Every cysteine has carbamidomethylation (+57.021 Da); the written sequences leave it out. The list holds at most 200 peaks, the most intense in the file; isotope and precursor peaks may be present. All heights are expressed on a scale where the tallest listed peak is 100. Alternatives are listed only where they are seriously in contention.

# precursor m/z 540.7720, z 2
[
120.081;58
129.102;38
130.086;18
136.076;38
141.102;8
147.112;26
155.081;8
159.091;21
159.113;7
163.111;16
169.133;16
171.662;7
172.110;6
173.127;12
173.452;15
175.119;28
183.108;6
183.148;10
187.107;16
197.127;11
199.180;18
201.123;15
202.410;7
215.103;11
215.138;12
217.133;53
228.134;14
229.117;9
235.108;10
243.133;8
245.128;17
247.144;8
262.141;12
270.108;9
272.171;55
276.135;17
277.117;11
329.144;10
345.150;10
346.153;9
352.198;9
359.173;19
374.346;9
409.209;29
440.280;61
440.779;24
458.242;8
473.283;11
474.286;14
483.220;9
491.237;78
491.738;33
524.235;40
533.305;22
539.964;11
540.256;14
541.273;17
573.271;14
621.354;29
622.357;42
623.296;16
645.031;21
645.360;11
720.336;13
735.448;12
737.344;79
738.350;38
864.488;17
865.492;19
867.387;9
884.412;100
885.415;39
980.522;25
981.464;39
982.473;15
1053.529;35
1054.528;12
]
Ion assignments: 120.081 = Imm-F, 129.102 = y1-H2O, 130.086 = y1-NH3, 147.112 = y1, 169.133 = a2, 197.127 = b2, 262.141 = y2, 329.144 = NVD internal, 359.173 = PFN internal, 409.209 = y3, 458.242 = b4, 491.237 = y8^2+, 491.738 = y8^2+ isotope, 524.235 = y4, 623.296 = y5, 720.336 = PFNVDF internal, 737.344 = y6, 738.350 = y6 isotope, 867.387 = y7-NH3, 884.412 = y7, 885.415 = y7 isotope, 981.464 = y8, 982.473 = y8 isotope
Proposed peptide: VPFNVDFDK - 99%
Modifications: none | Chemical formula: C51H73N11O15 | Calculated mass: 1079.5288 Da | Mass error: +0.6 ppm | Cleavages seen: 8 of 8 | Source protein: E3 ubiquitin-protein ligase RNF213 (RNF213, Q63HN8) | Residues: 2359-2367 | Taxon: Homo sapiens | Precursor neutral mass: 1079.529 Da | Residues whose order the peaks leave open: none

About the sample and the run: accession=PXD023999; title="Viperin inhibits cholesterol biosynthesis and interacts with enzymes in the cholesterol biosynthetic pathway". Taxonomy: Homo sapiens. Experimental condition: strain: HEK293T; material: cells; genotype: 3x-FLAG empty vector; treatment: anti-FLAG pull-down; extract: anti-FLAG immunoprecipitation. The protease used was trypsin. Mass spectrometer Orbitrap Fusion, fragmentation HCD.